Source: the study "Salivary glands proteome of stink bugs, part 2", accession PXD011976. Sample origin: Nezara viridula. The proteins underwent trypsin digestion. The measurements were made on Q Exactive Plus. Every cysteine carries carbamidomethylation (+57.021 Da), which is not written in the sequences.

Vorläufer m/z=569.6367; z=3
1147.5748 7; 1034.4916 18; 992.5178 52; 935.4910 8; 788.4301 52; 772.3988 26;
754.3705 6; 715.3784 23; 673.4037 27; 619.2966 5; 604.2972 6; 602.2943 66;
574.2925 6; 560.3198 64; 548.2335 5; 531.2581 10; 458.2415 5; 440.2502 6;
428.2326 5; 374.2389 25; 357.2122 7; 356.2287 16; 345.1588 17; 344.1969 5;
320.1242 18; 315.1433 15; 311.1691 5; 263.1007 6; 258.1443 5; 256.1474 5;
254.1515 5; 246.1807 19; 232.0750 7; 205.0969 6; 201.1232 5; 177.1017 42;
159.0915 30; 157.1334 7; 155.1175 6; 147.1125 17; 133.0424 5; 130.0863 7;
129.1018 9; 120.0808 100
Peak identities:
m/z 120.0808: immonium F
m/z 602.2943: b5
m/z 560.3198: y4
m/z 788.4301: y6
m/z 992.5178: y8
m/z 177.1017: internal GF-CO
m/z 159.0915: immonium W
m/z 673.4037: y5
m/z 772.3988: b7
m/z 374.2389: y3
m/z 715.3784: b6
m/z 246.1807: y2
m/z 320.1242: internal GFD
m/z 1034.4916: b9
m/z 345.1588: internal LCA
m/z 147.1125: y1
m/z 356.2287: y3-H2O
m/z 315.1433: internal WQ
m/z 531.2581: b4
m/z 129.1018: y1-H2O
m/z 935.4910: y7
m/z 232.0750: internal CA
m/z 130.0863: y1-NH3
m/z 1147.5748: b10
m/z 357.2122: y3-NH3
m/z 205.0969: internal GF
m/z 574.2925: b10^2+
m/z 263.1007: internal FD
m/z 458.2415: internal LCAI
m/z 258.1443: b2
m/z 133.0424: immonium C(cam)
What it could be:
1. KELCAIGFDLWQVK - 0.99
Mods: only the fixed ones | Formula: C79H123N19O21S | Monoisotopic mass: 1705.8862 Da | Share of listed intensity explained: 91% | Backbone bonds with an ion: 11 of 13 | From protein: Calreticulin (NEZAVI_LOCUS5343, A0A9P0E6S3) | Location: 306-319 | Taxon: Nezara viridula | Neutral mass: 1705.888 Da | Order taken from the database: K1-E2, L3-C4